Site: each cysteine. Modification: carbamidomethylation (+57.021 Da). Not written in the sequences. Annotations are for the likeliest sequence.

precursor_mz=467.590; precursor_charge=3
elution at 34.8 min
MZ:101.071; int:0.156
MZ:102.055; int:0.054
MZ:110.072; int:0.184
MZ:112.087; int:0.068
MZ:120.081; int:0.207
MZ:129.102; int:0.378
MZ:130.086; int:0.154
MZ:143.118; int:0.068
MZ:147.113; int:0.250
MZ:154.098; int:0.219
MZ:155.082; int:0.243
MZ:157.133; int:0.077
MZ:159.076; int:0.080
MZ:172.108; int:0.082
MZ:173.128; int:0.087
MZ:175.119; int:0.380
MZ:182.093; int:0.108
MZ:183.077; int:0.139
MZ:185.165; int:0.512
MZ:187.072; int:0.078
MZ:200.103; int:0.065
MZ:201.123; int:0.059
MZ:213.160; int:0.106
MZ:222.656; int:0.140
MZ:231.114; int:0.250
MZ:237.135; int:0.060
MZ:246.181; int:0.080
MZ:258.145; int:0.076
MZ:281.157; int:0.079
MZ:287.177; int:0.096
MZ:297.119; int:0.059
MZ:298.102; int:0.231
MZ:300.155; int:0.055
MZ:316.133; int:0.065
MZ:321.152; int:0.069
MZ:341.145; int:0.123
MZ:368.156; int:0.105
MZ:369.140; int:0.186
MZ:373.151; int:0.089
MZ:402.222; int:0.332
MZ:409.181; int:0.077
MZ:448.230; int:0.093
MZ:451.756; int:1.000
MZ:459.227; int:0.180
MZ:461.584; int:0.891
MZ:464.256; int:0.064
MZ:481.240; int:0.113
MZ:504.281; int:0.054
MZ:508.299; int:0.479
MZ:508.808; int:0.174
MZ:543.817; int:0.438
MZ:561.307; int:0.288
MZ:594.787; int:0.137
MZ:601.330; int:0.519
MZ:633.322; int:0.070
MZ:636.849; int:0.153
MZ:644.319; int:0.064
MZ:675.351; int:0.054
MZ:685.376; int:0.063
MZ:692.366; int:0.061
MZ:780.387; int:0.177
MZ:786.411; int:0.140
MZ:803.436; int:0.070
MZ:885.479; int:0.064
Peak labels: 101.071 [a1], 102.055 [imm(E)], 112.087 [imm(R-NH3)], 159.076 [AD-CO internal], 172.108 [a2], 173.128 [VT-CO internal], 175.119 [y1], 182.093 [b2-H2O], 183.077 [b2-NH3], 185.165 [IV-CO internal], 187.072 [AD internal], 200.103 [b2], 201.123 [VT internal], 213.160 [IV internal], 222.656 [y3++], 287.177 [y4++], 297.119 [b3-H2O], 298.102 [b3-NH3], 300.155 [DAI internal], 368.156 [b4-H2O], 369.140 [b4-NH3], 402.222 [y6++], 451.756 [y7++], 461.584 [precursor-H2O+++], 481.240 [b5-H2O], 508.299 [y8++], 543.817 [y9++], 601.330 [y10++], 636.849 [y11++], 786.411 [y6-NH3], 803.436 [y6], 885.479 [y7-NH3]
Candidates, best first:
1) QADAIVTEEIRR [very likely]
Calculated mass: 1399.7419 Da; Explained intensity: 62%; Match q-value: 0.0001; Observed mass: 1399.748 Da; Stretches of unproven order: T7-E8, I10-R11

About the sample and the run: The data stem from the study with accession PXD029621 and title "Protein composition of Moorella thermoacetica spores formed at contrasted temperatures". The specimen is from Moorella thermoacetica ATCC 39073. Recorded for this sample: strain: ATCC 39073; material: spores; treatment: sporulation at 55 °C; medium: meat liver agar; extract: total spore protein extract. Proteolysis was carried out with trypsin. The spectra come from Exactive Plus, and fragmentation was by HCD.